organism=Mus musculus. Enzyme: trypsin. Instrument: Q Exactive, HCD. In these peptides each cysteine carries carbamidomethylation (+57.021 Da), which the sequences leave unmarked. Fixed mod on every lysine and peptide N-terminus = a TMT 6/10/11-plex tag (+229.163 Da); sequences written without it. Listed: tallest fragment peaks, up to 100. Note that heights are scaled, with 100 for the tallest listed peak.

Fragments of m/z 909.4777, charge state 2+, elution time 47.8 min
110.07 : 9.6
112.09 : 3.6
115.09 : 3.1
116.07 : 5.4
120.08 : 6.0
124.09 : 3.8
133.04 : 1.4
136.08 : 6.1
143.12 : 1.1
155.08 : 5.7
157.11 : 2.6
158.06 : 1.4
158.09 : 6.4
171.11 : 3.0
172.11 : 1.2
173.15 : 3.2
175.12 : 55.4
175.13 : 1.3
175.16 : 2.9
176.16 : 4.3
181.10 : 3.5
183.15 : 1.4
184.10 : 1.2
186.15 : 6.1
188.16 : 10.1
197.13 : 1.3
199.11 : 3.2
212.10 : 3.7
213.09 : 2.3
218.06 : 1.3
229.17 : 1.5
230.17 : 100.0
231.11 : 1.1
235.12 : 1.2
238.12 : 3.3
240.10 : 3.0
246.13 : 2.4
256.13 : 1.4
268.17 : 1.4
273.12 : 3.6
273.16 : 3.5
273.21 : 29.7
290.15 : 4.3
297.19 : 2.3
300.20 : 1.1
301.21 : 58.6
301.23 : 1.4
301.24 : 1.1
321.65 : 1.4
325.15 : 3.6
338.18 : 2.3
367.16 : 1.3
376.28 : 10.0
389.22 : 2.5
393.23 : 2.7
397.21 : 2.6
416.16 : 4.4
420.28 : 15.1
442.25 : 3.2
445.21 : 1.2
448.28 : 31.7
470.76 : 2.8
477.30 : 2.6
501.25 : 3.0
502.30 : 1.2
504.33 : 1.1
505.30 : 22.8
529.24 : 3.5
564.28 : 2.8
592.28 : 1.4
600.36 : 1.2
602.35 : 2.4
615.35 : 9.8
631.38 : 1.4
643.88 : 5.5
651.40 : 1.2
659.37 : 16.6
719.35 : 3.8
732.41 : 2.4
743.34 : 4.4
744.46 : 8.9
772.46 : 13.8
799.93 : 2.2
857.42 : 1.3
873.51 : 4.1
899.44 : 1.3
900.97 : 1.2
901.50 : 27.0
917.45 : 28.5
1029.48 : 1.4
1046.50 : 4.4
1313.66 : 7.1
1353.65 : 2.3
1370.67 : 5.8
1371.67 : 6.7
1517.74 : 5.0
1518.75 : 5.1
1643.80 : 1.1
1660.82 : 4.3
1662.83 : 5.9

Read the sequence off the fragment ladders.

The precursor at m/z 909.4777, charge 2+, has a neutral mass of 1816.941 Da.

Start at 19.018 (water plus a proton) and follow the y series from the C-terminus:
y1 175.12: +156.10 = R
y2 290.15: +115.03 = D
y3 389.22: +99.07 = V
y4 502.30: +113.08 = L/I
y6 719.35: +217.05 = a gap that may be C(+57.02) + G (this step gives no order)
y8 917.45: +198.10 = a gap that may be P + T (this step gives no order)
y9 1046.50: +129.05 = E
y(n) 1313.66: +267.16 = an unresolved gap
y(n) 1370.67: +57.01 = G
y(n) 1517.74: +147.07 = F
Taking the last y ion from MH+ leaves 300.21 = A with the terminal +229.16

Reading from the N-terminal end, the b series starts at a proton (1.007):
b1 301.21: +300.20 = A with the terminal +229.16
b2 448.28: +147.07 = F
b3 505.30: +57.02 = G
b4 602.35: +97.05 = P
b5 659.37: +57.02 = G
b6 772.46: +113.09 = L/I
b7 901.50: +129.04 = E

What the steps support is AFGPGLE<198.10><217.05>LVDR; they leave the rest open. Each L may be isoleucine.

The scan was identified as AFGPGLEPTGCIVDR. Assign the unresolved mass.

PT weighs 198.100, for the gap of 198.10.
GC[+57.0215] weighs 217.052, for the gap of 217.05.
The whole peptide comes to 1816.934 Da, against 1816.941 measured.

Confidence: high
Marked peaks: {"tag ion": 230.17, "b1+": 301.21, "y1+": 175.12, "b2+": 448.28, "a1+": 273.21, "y8+": 917.45, "b7+": 901.50, "b3+": 505.30, "b5+": 659.37, "a2+": 420.28, "b6+": 772.46, "a6+": 744.46, "y12+": 1313.66, "y13+ 13C": 1371.67, "y1-NH3+": 158.09, "immonium F": 120.08, "y13+": 1370.67, "GP internal": 155.08, "y14+ 13C": 1518.75, "y14+": 1517.74, "PTGC internal": 416.16, "y9+": 1046.50, "y2+": 290.15, "a7+": 873.51, "y6+": 719.35, "GPG internal": 212.10, "immonium R-NH3": 112.09, "y2-NH3+": 273.12, "PTGCI internal": 529.24, "PT-H2O internal": 181.10, "PTG-H2O internal": 238.12, "PT internal": 199.11, "GL internal": 171.11, "y1-H2O+": 157.11, "PGLE internal": 397.21, "a3+": 477.30, "y3+": 389.22, "b4+": 602.35, "y13-NH3+": 1353.65, "immonium C(cam)": 133.04, "PTG internal": 256.13, "a5+": 631.38, "PGL internal": 268.17, "y8-H2O+": 899.44, "GC internal": 218.06, "parent-NH3++": 900.97, "y4+": 502.30, "GL-CO internal": 143.12}